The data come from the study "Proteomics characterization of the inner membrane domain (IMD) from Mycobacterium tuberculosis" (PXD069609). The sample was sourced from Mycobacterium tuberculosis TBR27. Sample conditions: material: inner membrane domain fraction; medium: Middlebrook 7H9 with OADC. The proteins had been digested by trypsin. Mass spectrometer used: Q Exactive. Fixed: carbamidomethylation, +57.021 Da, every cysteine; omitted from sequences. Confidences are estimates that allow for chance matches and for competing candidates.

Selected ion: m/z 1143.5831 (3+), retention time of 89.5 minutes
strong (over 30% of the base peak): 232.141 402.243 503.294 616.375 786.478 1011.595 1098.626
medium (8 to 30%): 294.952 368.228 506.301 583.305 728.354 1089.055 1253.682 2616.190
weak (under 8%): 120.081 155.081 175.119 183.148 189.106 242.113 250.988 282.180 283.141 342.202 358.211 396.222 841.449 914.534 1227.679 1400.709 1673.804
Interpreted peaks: imm. F at 120.081, PG internal at 155.081, y1+ at 175.119, y2+ at 232.141, PGS internal at 242.113, LAP internal at 282.180, PGAG internal at 283.141, b3+ at 342.202, PFL internal at 358.211, PGAGI internal at 396.222, y4+ at 402.243, y5+ at 503.294, y11++ at 506.301, b6+ at 583.305, y6+ at 616.375, y8+ at 786.478, y10+ at 914.534, y11+ at 1011.595, y12+ at 1098.626, y13+ at 1227.679, b12+ at 1253.682
ID: LLDPGSPFLELAPLAAGGM(ox)YGDESPGAGIITGIGR
Estimated confidence: good
Error: -1.7 ppm | Intensity explained: 81% | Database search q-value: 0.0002 | Protein: Biotin-dependent 3-methylcrotonyl-coenzyme A carboxylase beta1 subunit (accD1, I6YDK7) | Residues: 57-91 | Observed mass: 3427.727 Da